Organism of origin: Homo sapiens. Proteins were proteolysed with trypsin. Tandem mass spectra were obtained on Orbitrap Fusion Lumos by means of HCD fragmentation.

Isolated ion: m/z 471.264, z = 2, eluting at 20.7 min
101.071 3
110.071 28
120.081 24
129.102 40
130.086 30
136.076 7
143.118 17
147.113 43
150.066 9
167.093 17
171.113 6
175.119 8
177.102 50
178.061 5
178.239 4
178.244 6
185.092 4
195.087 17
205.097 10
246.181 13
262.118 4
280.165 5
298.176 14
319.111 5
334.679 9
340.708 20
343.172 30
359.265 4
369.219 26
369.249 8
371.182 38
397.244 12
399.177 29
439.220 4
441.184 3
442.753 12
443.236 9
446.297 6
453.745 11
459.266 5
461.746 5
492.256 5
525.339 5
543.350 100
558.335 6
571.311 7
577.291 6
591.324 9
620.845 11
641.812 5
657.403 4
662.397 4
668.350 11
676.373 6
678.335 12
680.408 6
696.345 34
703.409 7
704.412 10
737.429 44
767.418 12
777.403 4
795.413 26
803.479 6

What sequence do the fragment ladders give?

The 2+ precursor at m/z 471.264 corresponds to a neutral mass of 940.513 Da.

y series, read from the C-terminus, beginning at water plus a proton (19.018):
y1 147.113: +128.095 = K
y2 246.181: +99.068 = V
y3 359.265: +113.084 = L/I
y4 446.297: +87.032 = S
y5 543.350: +97.053 = P
y6 680.408: +137.058 = H
y7 737.429: +57.021 = G
Intact peptide (MH+) less the final y ion: 204.09 = a gap (could be F + G, in either order)

Here is the b series, read from the N-terminus and starting from a proton (1.007):
b2 205.097: +204.090 = a gap (could be F + G, in either order)
b3 262.118: +57.021 = G
b4 399.177: +137.059 = H
b? 696.345: +297.168 = an unassigned stretch
b? 795.413: +99.068 = V
From the final b ion to the full peptide (MH+, water subtracted): 128.10 = K

From these steps alone: {204.090}GHPSLVK. L = Leu or Ile.

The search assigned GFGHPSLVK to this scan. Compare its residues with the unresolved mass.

Gap 204.090 -> GF (204.090)
Peptide mass: 940.513 Da (calculated).

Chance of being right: 0.99
Matched peaks:
- 543.350: y5
- 177.102: a2
- 737.429: y7
- 147.113: y1
- 129.102: y1-H2O
- 371.182: a4
- 696.345: b7
- 130.086: y1-NH3
- 399.177: b4
- 110.071: imm. H
- 369.219: y7^2
- 795.413: b8
- 120.081: imm. F
- 340.708: y6^2
- 167.093: int(GH-CO)
- 195.087: int(GH)
- 298.176: int(PSL)
- 246.181: y2
- 767.418: a8
- 678.335: b7-H2O
- 397.244: int(PSLV)
- 442.753: y8^2
- 668.350: a7
- 205.097: b2
- 680.408: y6
- 446.297: y4
- 280.165: int(PSL-H2O)
- 525.339: y5-H2O
- 777.403: b8-H2O
- 359.265: y3
- 662.397: y6-H2O
- 262.118: b3
- 185.092: int(PS)